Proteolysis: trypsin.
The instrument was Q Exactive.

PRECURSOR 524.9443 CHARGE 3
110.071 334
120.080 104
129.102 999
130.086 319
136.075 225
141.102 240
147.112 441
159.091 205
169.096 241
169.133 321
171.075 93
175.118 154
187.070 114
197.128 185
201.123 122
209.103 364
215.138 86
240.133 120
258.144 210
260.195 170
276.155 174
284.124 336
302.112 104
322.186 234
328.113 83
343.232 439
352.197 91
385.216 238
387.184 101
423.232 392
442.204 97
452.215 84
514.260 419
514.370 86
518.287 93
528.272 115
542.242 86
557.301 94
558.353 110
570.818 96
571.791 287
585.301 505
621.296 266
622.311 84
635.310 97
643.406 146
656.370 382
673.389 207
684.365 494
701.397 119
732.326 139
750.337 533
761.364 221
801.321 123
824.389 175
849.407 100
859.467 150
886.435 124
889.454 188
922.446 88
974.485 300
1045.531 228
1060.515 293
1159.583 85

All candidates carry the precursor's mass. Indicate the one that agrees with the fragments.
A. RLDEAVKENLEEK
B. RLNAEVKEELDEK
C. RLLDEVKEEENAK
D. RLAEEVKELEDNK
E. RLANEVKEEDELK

A: RLDEAVKENLEEK.

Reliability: almost certain
Fragment ions:
* 129.102 = y1-H2O
* 585.301 = b5
* 684.365 = b6
* 147.112 = y1
* 514.260 = b4
* 656.370 = a6
* 130.086 = y1-NH3
* 385.216 = b3
* 761.364 = y6
* 258.144 = y2-H2O
* 889.454 = y7
* 276.155 = y2
* 528.272 = b9++
* 387.184 = y3-H2O
* 557.301 = a5
* 518.287 = y4